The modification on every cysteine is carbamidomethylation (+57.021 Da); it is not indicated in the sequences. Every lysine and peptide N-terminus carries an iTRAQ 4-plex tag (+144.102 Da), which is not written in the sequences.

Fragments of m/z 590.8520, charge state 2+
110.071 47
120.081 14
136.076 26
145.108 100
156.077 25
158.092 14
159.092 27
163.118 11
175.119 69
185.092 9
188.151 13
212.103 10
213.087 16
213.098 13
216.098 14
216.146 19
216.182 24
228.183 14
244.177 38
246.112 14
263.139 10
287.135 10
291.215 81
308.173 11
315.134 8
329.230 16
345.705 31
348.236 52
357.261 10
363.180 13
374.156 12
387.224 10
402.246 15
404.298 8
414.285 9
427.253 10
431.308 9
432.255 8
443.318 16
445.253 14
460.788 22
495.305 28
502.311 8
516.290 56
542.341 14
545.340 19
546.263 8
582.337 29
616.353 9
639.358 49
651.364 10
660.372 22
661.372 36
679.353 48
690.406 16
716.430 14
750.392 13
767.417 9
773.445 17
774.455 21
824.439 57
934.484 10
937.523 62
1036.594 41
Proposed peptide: VLGQGSFGK [high]
PTMs: only the fixed ones
Theoretical neutral mass: 1179.6855 Da
Error: +3.3 ppm
Matched intensity: 40%
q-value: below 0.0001
Identified fragments: whole tag at 145.108, y1 at 291.215, y8 at 937.523, y7 at 824.439, y2 at 348.236, y5 at 639.358, b1 at 244.177, y4 at 582.337, y3 at 495.305, a1 at 216.182, b4 at 542.341, Imm-F at 120.081, y6-17 at 750.392, b2 at 357.261, b3 at 414.285, y6 at 767.417

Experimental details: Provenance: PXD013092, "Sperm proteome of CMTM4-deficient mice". The biological material was derived from Mus musculus. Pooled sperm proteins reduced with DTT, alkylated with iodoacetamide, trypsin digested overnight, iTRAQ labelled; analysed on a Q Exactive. Sample details: material: sperm; itraq mix: Cmtm4 knockout and wild type. Digest: trypsin. The instrument in this experiment was Q Exactive.